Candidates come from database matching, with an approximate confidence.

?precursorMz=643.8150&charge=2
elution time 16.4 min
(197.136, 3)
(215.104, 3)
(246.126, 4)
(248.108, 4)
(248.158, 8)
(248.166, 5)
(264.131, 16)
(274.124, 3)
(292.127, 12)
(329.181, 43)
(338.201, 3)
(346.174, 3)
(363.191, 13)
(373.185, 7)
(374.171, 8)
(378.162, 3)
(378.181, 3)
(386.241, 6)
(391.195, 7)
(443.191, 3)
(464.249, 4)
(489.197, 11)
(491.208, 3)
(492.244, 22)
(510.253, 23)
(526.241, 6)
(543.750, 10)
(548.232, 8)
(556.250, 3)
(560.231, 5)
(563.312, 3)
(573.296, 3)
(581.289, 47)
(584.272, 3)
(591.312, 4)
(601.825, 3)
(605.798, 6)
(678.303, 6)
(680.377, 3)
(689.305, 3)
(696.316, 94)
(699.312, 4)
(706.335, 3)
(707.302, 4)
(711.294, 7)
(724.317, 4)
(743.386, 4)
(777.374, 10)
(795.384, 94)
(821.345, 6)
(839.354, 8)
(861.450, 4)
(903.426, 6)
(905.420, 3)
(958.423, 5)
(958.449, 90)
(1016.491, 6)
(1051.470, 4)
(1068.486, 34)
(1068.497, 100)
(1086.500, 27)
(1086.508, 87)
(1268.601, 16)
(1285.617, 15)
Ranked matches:
1. SIQYVDAFDTK (0.99)
PTMs: none
Formula: C58H87N13O20
Calculated monoisotopic mass: 1285.6190 Da
Error: -2.8 ppm
Intensity explained: 73%
Bonds covered: 8 of 10
Measured neutral mass: 1285.615 Da
Residues whose order the peaks leave open: S1-I2, T10-K11
Fragment assignments:
(197.136, 3) ?
(215.104, 3) int(VD)
(246.126, 4) ?
(248.108, 4) ?
(248.158, 8) y2+
(248.166, 5) ?
(264.131, 16) int(QY-CO)
(274.124, 3) ?
(292.127, 12) int(QY)
(329.181, 43) b3+
(338.201, 3) ?
(346.174, 3) ?
(363.191, 13) y3+
(373.185, 7) ?
(374.171, 8) ?
(378.162, 3) int(YVD)
(378.181, 3) ?
(386.241, 6) ?
(391.195, 7) int(QYV)
(443.191, 3) ?
(464.249, 4) a4+
(489.197, 11) ?
(491.208, 3) ?
(492.244, 22) b4+
(510.253, 23) y4+
(526.241, 6) ?
(543.750, 10) y9++
(548.232, 8) ?
(556.250, 3) ?
(560.231, 5) ?
(563.312, 3) a5+
(573.296, 3) b5-H2O+
(581.289, 47) y5+
(584.272, 3) ?
(591.312, 4) b5+
(601.825, 3) ?
(605.798, 6) ?
(678.303, 6) y6-H2O+
(680.377, 3) ?
(689.305, 3) b6-NH3+
(696.316, 94) y6+
(699.312, 4) ?
(706.335, 3) b6+
(707.302, 4) ?
(711.294, 7) ?
(724.317, 4) ?
(743.386, 4) ?
(777.374, 10) b7+
(795.384, 94) y7+
(821.345, 6) ?
(839.354, 8) ?
(861.450, 4) ?
(903.426, 6) ?
(905.420, 3) ?
(958.423, 5) ?
(958.449, 90) y8+
(1016.491, 6) ?
(1051.470, 4) ?
(1068.486, 34) ?
(1068.497, 100) y9-H2O+
(1086.500, 27) ?
(1086.508, 87) y9+
(1268.601, 16) ?
(1285.617, 15) ?

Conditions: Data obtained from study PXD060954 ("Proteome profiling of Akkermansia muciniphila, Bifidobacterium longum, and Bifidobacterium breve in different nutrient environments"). The sample material stems from Akkermansia muciniphila ATCC BAA-835. Sample conditions: strain: ATCC BAA-835; treatment: monoculture; medium: BHI base medium; material: cell pellet; time: 24 h. Enzyme used for proteolysis: trypsin. The mass spectrometer was timsTOF Pro.